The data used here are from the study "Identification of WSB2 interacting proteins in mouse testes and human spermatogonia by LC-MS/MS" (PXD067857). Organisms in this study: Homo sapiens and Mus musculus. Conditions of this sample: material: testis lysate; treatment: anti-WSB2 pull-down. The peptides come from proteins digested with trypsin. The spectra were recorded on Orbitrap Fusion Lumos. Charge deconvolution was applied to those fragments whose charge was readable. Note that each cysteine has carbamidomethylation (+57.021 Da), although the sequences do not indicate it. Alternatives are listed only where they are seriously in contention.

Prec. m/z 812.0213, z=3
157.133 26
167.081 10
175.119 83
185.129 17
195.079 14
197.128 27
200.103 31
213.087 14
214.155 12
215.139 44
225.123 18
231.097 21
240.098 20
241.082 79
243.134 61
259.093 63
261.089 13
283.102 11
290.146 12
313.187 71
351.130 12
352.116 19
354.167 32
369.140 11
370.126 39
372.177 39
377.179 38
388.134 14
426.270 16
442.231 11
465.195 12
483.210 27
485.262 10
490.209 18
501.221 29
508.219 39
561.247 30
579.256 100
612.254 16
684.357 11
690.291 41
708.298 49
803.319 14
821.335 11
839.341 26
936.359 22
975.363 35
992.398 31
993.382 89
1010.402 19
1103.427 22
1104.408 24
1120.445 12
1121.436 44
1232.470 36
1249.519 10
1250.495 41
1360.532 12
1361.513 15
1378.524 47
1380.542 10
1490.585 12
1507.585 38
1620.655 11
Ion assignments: 175.119 y1, 290.146 y2, 377.179 y3, 508.219 y4, 579.256 y5, 708.298 y6, 839.341 y7, 936.359 y8, 993.382 y9, 1121.436 y10, 185.129 b2, 313.187 b3, 426.270 b4, 684.357 b6, 490.209 y4-H2O, 561.247 y5-H2O, 690.291 y6-H2O, 821.335 y7-H2O, 975.363 y9-H2O, 1103.427 y10-H2O, 1104.408 y10-NH3, 1232.470 y11-H2O, 1361.513 y12-H2O, 157.133 a2, 200.103 AQ internal, 215.139 LE-CO internal, 225.123 LE-H2O internal, 231.097 EE-CO internal, 241.082 EE-H2O internal, 243.134 LE internal, 259.093 EE internal, 261.089 ME internal, 283.102 QGN[-17.0265] internal, 354.167 LEE-H2O internal, 370.126 EEE-H2O internal, 372.177 LEE internal, 388.134 EEE internal, 442.231 AQLE internal, 501.221 LEEE internal
Proposed peptide: IAQLEEELEEEQGN[-17.0265]MEAMSDR
Reliability: 70%
Measured neutral mass: 2433.042 Da